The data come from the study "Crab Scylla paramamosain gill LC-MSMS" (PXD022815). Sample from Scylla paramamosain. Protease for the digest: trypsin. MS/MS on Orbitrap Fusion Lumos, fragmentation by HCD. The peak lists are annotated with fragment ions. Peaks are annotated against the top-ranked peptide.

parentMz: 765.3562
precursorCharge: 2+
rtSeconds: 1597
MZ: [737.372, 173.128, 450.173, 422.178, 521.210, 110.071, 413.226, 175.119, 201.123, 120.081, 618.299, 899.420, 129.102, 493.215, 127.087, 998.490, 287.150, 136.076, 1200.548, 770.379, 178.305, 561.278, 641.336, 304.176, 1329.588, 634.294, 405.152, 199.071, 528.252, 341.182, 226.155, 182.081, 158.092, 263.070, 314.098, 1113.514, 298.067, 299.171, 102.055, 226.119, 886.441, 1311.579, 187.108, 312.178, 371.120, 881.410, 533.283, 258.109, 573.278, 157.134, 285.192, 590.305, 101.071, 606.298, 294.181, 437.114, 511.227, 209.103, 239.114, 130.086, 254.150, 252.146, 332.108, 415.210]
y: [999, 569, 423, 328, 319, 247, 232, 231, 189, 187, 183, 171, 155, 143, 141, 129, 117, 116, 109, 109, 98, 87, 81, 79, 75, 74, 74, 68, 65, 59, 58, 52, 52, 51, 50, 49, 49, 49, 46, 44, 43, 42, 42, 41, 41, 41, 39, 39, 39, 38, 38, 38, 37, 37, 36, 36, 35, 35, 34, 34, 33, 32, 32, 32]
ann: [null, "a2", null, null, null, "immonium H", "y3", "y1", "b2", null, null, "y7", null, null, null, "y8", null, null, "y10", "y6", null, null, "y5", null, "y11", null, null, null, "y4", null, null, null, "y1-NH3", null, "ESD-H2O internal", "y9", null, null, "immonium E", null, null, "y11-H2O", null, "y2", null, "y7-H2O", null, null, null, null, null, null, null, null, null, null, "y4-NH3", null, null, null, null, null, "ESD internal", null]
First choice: SIESDVEEIDTHR, probability 0.99
PTMs: none; Formula: C62H100N18O27; Mass error: -1.8 ppm; Bonds covered: 11 of 12; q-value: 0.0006; Protein: Neuroglian (O3P69_003698, A0AAW0UF96); Protein positions: 1125-1137; Protein's organism: Scylla paramamosain; Observed mass: 1528.698 Da; Peptide ends: one end was not made by the enzyme; Residues whose order the peaks leave open: S1-I2